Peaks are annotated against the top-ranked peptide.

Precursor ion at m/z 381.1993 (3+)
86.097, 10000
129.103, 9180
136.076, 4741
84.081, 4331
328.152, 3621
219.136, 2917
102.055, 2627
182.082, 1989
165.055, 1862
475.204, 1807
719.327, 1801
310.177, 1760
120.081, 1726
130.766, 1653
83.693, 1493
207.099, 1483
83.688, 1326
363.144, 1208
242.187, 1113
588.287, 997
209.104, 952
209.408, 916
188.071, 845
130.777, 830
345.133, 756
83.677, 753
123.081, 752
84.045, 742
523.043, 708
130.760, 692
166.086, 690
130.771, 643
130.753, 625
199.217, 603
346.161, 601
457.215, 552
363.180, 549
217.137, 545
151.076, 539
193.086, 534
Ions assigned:
182.082 → y1 +Y
310.177 → y2 +K
209.104 → b2 +HA
346.161 → b3 +H
475.204 → b4 +E
588.287 → b5 +I
719.327 → b6 +M
328.152 → b3-H2O
84.045 → E-H2O immonium
84.081 → K-NH3 immonium
86.097 → L/I immonium
102.055 → E immonium
136.076 → Y immonium
Rank 1: HAHEIMLKY
Posterior probability: 0.70
Other candidates: HAHELMLKY (confidence 0.25)
I/L variants: identical fragment masses.
Measured neutral mass: 1140.576 Da

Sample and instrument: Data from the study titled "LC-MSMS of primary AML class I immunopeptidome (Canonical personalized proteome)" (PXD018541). Sample source (organism): Homo sapiens. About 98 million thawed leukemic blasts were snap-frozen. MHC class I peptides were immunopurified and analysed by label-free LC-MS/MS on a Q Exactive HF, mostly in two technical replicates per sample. The analysis was done without digesting the sample with a protease. Run on Q Exactive HF.